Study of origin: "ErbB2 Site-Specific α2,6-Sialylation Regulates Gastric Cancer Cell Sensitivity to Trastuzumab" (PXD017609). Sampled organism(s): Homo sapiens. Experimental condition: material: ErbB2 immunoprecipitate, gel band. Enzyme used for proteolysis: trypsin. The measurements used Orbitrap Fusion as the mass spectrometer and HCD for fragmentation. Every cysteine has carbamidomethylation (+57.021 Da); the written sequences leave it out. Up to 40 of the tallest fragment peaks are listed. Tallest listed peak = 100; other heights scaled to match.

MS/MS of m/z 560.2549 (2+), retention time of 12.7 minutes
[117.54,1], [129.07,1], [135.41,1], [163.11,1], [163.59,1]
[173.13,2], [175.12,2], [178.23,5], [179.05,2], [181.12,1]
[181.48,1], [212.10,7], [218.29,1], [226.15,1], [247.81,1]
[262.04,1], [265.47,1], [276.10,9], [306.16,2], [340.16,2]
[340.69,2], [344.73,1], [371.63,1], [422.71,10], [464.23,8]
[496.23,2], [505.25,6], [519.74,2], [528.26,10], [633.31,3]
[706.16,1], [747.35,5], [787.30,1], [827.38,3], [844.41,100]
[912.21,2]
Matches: {"GAM[+15.9949]PNQAQMR": "almost certain"}
Modified residues: oxidation on M3
From protein: Receptor tyrosine-protein kinase erbB-2 (ERBB2, P04626)
Organism: Homo sapiens
Observed mass: 1118.495 Da
Cleavage: one end was not made by the enzyme
Peaks accounted for: 844.41 y7, 422.71 y7^2, 528.26 p-CH4SO^2, 276.10 b3, 464.23 y8-CH4SO^2, 212.10 b3-CH4SO, 505.25 y4, 747.35 y6, 633.31 y5, 827.38 y7-NH3, 496.23 y8^2, 175.12 y1, 340.16 internal PNQ, 306.16 y2, 129.07 b2